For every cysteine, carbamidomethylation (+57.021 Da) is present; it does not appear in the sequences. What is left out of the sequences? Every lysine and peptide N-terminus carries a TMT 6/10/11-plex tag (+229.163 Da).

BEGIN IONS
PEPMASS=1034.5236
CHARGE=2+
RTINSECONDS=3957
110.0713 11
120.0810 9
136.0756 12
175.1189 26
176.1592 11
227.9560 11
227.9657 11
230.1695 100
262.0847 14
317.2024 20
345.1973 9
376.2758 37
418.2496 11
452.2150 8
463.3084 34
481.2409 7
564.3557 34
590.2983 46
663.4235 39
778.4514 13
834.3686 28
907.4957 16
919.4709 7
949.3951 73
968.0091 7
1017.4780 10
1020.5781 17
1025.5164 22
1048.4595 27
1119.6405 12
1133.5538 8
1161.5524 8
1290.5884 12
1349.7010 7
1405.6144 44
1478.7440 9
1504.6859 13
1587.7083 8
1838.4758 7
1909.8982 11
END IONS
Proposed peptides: {"STGDEDDVIEDVTSK": 0.99}
Mods: only the fixed ones
Bond coverage: 13 of 14
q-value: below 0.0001
Source protein: Hulk, isoform F (hlk, E1JGY6)
Species: Drosophila melanogaster
Observed mass: 2067.033 Da
Fragment matches:
230.1695: cleaved tag
317.2024: b1
376.2758: y1
418.2496: b2
463.3084: y2
564.3557: y3
590.2983: b4
663.4235: y4
778.4514: y5
834.3686: b6
907.4957: y6
949.3951: b7
1020.5781: y7
1025.5164: p-H2O++
1048.4595: b8
1119.6405: y8
1133.5538: a9
1161.5524: b9
1290.5884: b10
1349.7010: y10
1405.6144: b11
1478.7440: y11
1504.6859: b12

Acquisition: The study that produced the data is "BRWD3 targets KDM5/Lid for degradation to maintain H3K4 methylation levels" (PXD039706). Biological source: Drosophila melanogaster. Recorded for this sample: material: embryos; time: 18-24 h after egg laying; extract: anti-HA immunoprecipitation; mixed conditions: BRWD3-HA IP and Oregon-R control IP, 3 replicates each. Peptides were produced with trypsin as the protease. The peptide ions were fragmented by HCD; the mass spectrometer was Orbitrap Fusion.